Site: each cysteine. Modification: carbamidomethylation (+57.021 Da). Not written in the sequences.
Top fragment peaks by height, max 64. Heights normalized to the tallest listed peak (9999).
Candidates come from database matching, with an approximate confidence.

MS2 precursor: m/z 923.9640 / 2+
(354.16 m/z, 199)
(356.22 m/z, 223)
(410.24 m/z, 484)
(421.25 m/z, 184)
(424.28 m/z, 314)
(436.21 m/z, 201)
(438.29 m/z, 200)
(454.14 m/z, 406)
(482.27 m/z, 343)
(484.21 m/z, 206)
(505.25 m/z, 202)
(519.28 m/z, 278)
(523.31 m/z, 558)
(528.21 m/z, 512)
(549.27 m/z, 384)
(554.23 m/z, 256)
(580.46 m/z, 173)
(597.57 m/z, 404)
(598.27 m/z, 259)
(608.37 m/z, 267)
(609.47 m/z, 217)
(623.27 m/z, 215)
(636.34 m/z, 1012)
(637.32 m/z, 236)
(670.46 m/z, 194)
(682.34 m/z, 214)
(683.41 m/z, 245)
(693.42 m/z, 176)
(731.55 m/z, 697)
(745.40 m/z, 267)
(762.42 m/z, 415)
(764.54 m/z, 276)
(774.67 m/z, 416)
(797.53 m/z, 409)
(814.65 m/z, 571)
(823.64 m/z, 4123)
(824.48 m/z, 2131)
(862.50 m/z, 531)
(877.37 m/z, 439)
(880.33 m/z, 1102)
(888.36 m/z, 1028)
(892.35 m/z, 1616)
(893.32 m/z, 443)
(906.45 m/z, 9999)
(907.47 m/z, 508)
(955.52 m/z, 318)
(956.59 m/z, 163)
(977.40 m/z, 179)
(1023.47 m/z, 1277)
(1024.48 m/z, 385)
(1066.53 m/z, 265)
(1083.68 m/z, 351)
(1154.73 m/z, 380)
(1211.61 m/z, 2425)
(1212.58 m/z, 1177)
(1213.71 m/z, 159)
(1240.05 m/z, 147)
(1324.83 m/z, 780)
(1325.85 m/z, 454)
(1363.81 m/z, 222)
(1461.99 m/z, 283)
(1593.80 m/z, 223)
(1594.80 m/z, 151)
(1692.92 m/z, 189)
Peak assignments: 484.21 = y4; 670.46 = y6; 824.48 = y8; 955.52 = y9; 1083.68 = y10; 1154.73 = y11; 1211.61 = y12; 1324.83 = y13; 731.55 = y14^2+; 823.64 = y16^2+; 880.33 = y17^2+; 523.31 = b5; 636.34 = b6; 693.42 = b7; 892.35 = b9; 1023.47 = b10; 1593.80 = b16; 1066.53 = y10-NH3; 505.25 = b5-H2O; 608.37 = a6; 637.32 = b6 13C; 893.32 = b9 13C; 956.59 = y9 13C; 1024.48 = b10 13C; 1212.58 = y12 13C; 1325.85 = y13 13C; 1594.80 = b16 13C
Hits:
- SNPSHIGAQMPGSVTEVK(+8) - almost certain
Modified residues: a heavy SILAC label on K18; Precursor mass error: +0.0 ppm; Species: Staphylococcus aureus; Neutral mass: 1845.913 Da

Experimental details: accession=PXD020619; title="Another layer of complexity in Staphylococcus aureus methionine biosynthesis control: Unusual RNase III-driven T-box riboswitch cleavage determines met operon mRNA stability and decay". The specimen is from Staphylococcus aureus subsp. aureus str. Newman. Experimental condition: strain: Newman; material: cells; medium: chemically defined medium without methionine; treatment: methionine addition after methionine deprivation; dose: 10 mM methionine. Digestion enzyme: trypsin. MS2 resolution: low (0.5 m/z tolerance).